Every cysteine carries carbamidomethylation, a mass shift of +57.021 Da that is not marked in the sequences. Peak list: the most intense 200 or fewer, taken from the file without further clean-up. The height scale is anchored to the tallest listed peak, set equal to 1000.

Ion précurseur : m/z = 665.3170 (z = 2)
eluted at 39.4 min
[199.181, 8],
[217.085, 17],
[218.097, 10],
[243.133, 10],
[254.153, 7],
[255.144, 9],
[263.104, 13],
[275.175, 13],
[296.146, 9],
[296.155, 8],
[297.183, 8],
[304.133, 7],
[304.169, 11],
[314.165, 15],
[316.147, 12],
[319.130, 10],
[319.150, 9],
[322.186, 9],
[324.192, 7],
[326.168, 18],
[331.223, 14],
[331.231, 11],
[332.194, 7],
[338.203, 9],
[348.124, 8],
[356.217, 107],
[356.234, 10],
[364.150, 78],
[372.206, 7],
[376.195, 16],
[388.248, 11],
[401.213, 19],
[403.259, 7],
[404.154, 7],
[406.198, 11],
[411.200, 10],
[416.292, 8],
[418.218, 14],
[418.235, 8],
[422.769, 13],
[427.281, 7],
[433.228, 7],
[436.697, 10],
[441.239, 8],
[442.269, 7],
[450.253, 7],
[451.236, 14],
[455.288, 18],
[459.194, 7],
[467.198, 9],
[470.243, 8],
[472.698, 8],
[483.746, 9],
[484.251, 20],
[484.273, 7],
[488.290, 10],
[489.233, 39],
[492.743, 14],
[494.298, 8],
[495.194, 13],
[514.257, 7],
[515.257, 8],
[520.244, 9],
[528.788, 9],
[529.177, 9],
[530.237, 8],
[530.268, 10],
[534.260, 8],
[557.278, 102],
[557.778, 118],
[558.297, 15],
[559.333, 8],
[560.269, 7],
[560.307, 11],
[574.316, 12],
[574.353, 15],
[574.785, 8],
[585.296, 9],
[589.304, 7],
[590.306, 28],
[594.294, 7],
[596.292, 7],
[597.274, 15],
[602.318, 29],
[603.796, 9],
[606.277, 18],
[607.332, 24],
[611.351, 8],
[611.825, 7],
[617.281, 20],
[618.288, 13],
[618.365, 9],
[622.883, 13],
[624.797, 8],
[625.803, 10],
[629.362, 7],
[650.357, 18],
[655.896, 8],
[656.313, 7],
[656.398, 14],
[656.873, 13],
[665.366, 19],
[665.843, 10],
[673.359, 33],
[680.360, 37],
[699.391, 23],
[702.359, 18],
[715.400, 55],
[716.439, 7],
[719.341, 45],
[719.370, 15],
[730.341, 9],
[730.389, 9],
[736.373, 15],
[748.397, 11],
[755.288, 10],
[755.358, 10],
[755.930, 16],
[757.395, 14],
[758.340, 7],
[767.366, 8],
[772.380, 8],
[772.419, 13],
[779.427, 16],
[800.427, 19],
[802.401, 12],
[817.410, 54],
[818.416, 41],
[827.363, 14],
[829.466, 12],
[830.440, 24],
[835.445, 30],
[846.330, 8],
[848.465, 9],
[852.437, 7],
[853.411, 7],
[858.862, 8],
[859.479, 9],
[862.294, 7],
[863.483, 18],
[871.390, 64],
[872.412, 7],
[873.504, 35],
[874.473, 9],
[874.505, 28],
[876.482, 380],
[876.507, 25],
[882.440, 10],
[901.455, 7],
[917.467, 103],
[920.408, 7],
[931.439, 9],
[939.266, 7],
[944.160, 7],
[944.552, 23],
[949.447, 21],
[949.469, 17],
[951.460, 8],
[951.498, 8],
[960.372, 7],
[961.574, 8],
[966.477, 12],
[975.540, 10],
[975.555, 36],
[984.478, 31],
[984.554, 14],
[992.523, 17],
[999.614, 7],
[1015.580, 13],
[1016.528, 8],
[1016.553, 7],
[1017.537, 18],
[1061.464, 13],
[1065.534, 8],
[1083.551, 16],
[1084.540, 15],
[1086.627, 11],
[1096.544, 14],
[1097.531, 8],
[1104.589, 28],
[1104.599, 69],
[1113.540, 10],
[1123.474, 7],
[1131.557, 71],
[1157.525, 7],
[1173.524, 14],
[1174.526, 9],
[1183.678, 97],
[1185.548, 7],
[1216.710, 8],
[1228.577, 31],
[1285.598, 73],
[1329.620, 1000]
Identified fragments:
- 331.22: y2
- 607.33: y4
- 736.37: y5
- 835.45: y6
- 418.22: y6++
- 966.48: y7
- 483.75: y7++
- 1113.54: y8
- 557.28: y8++
- 1228.58: y9
- 217.09: b2
- 364.15: b3
- 495.19: b4
- 590.31: y4-NH3
- 719.34: y5-NH3
- 949.45: y7-NH3
- 1096.54: y8-NH3
- 606.28: y9-NH3++
- 467.20: a4
- 656.31: precursor-H2O++
- 1329.62: precursor
- 557.78: y8++ iso1
Candidate: TDFMVEFERR (90%)
Mods: none | Chemical formula: C58H88N16O18S | Theoretical neutral mass: 1328.6183 Da | Precursor mass error: +0.8 ppm | Matched intensity: 35% | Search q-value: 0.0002 | Protein's organism: Escherichia coli | Observed mass: 1328.619 Da | Order not fixed by the main ion series: F7-E8

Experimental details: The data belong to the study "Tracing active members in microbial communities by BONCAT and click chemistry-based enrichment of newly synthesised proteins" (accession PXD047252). Species listed for the study: Saccharomyces cerevisiae and Escherichia coli str. K-12 substr. W3110. The sample: extract: newly synthesised protein eluate (amino acid-blocked streptavidin beads). The peptides come from proteins digested with trypsin. The spectra were recorded on Bruker Daltonics timsTOF series.